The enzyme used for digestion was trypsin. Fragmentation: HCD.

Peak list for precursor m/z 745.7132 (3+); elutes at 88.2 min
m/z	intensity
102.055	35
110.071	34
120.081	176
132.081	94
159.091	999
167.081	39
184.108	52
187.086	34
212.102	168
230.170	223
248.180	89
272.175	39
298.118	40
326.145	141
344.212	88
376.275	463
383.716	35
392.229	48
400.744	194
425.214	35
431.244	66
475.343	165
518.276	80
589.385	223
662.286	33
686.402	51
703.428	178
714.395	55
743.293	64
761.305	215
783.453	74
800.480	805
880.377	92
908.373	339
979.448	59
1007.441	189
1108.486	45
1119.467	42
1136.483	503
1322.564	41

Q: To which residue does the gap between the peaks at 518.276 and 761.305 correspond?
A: The observed gap, 243.029, agrees with the residue mass of tyrosine (Y) with phosphorylation, 243.030.

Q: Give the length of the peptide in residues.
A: Residues: 14.

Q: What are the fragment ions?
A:
376.275: y1 +K(tmt)
475.343: y2 +V
589.385: y3 +N
703.428: y4 +N
800.480: y5 +P
400.744: y5²⁺
344.212: b1 +(tmt)-N
431.244: b2 +S
518.276: b3 +S
761.305: b4 +Y(ph)
908.373: b5 +F
1007.441: b6 +V
1136.483: b7 +E
1322.564: b8 +W
686.402: y4-NH3
783.453: y5-NH3
392.229: y5-NH3²⁺
743.293: b4-H2O
880.377: a5
979.448: a6
1108.486: a7
184.108: int. PN-CO
212.102: int. PN
326.145: int. PNN
425.214: int. PNNV
102.055: E immonium
120.081: F immonium
159.091: W immonium
230.170: intact tag

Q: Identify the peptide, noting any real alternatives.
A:
1) (tmt)-NSSY(ph)FVEWIPNNVK(tmt)	near certain

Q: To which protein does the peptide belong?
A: Tubulin beta-3 chain (TUBB3, Q13509), residues 337 to 350; number of other genes with the same peptide: 6.

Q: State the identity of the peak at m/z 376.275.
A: The ion y1 gives the peak at m/z 376.275; it corresponds to the last residue (K), charge 1+.